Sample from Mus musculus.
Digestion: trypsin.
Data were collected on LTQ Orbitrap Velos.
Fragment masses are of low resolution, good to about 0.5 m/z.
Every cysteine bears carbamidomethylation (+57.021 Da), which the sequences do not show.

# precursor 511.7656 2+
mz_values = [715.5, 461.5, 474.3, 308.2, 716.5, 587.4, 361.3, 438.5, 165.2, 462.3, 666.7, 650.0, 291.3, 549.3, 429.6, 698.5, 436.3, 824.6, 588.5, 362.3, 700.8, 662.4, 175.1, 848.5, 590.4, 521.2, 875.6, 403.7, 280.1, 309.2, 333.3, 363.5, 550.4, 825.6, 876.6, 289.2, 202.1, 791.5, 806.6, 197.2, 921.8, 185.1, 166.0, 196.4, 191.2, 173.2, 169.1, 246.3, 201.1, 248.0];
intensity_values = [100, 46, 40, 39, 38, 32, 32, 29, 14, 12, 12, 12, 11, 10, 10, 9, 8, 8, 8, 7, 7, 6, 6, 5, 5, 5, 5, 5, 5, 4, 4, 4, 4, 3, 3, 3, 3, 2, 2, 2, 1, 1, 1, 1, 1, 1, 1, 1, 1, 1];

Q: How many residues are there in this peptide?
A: 7 residues in total.

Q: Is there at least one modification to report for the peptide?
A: Nope.

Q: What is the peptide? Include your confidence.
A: FCQLLWR (confidence 90%)

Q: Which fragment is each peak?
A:
175.1  y1 +R
361.3  y2 +W
474.3  y3 +L
587.4  y4 +L
715.5  y5 +Q
875.6  y6 +C
438.5  y6++
308.2  b2 +FC
436.3  b3 +Q
549.3  b4 +L
662.4  b5 +L
848.5  b6 +W
698.5  y5-NH3
280.1  a2
521.2  a4
362.3  y2 isotope
550.4  b4 isotope
588.5  y4 isotope
716.5  y5 isotope
876.6  y6 isotope

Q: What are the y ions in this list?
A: y1, y2, y3, y4, y5 and y6.

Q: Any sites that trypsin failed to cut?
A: It has none.

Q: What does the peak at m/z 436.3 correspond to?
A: Identity of m/z 436.3: b3 - the first 3 residues (FCQ), charge 1+.